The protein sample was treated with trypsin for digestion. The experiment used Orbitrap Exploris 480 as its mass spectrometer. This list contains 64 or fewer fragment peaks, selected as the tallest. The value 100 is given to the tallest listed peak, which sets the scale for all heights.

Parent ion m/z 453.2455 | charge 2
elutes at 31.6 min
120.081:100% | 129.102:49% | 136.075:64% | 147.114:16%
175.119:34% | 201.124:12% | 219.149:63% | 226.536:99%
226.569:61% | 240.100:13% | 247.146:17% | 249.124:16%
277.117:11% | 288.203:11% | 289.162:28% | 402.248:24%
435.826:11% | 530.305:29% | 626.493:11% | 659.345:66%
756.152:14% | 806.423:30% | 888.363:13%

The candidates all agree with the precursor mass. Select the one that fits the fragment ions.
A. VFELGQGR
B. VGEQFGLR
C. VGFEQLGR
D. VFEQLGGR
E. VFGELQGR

D (VFEQLGGR). Count the b and y ions that match: 5 for A, 3 for B, 2 for C, 7 for D and 4 for E.

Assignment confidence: 99%
Ion assignments: 175.119 y1 | 289.162 y3 | 402.248 y4 | 530.305 y5 | 659.345 y6 | 806.423 y7 | 247.146 b2 | 219.149 a2 | 249.124 int(FE-CO) | 277.117 int(FE) | 120.081 imm(F)